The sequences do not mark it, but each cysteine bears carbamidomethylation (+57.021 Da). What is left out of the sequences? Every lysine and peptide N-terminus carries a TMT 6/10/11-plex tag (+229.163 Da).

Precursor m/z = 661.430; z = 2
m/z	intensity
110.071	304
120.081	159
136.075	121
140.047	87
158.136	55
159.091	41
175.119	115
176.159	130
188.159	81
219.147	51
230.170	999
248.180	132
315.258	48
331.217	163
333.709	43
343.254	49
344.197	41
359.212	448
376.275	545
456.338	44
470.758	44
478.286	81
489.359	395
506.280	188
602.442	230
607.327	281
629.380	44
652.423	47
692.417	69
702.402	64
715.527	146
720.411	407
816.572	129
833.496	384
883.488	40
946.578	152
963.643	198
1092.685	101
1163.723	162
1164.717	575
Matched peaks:
376.28  y1
489.36  y2
602.44  y3
715.53  y4
816.57  y5
963.64  y6
359.21  b1
506.28  b2
607.33  b3
720.41  b4
833.50  b5
946.58  b6
702.40  b4-H2O
331.22  a1
478.29  a2
692.42  a4
652.42  parent-H2O(2+)
120.08  imm(F)
230.17  cleaved tag
Ranked matches:
#1 EFTLIIK, high, 99%
Mods: only the fixed ones | Formula: C58[13C]8H110N10[15N]2O15 | Calculated mass: 1320.8423 Da | Backbone bonds with an ion: 6 of 6 | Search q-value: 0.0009 | Protein: Uncharacterized protein (NEMVEDRAFT_v1g20161, A7S3G3) | Residues: 603-609 | Protein's organism: Nematostella vectensis | Precursor neutral mass: 1320.845 Da

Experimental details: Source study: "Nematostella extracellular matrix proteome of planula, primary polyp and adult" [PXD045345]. Sample from Nematostella vectensis. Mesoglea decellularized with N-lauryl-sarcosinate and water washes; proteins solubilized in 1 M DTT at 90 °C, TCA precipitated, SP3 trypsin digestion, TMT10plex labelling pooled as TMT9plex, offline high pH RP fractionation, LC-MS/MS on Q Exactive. Conditions of this sample: material: decellularized mesoglea (extracellular matrix). Enzyme used for proteolysis: trypsin. The instrument used was Q Exactive.